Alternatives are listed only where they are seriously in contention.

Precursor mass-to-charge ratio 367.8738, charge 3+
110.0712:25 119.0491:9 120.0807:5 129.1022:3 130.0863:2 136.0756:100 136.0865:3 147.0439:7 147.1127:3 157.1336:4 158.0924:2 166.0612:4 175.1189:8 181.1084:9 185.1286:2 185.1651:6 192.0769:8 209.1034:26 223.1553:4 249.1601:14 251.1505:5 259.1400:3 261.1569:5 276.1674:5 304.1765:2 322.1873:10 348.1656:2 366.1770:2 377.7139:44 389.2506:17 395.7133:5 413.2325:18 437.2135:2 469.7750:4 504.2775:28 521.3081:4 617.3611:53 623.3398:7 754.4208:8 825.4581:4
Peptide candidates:
* YIAHLDLTR [confident, 99%]
PTMs: none | Elemental formula: C50H80N14O14 | Precursor mass error: +1.6 ppm | Explained intensity: 84% | Backbone bonds with an ion: 8 of 8 | Protein: DUF2344 domain-containing protein (GQ588_12865, A0A857DNS4) | Precursor neutral mass: 1100.600 Da | Order taken from the database: none
Annotation: imm(H) 110.0712, imm(Y) 136.0756, int. IA-28 157.1336, y1-17 158.0924, y1 175.1189, int. AH-28 181.1084, int. IA 185.1286, int. AH 209.1034, int. HL-28 223.1553, a2 249.1601, int. HL 251.1505, y2 276.1674, int. IAH 322.1873, int. HLD 366.1770, y6^2 377.7139, y3 389.2506, y7^2 413.2325, int. AHLD 437.2135, y8^2 469.7750, y4 504.2775, y5 617.3611, y6 754.4208, y7 825.4581

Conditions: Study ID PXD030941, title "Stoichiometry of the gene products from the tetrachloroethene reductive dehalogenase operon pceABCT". Sampled organism(s): Dehalobacter restrictus. The proteins were cleaved with trypsin. Precursors were fragmented using HCD; instrument: Orbitrap Exploris 480.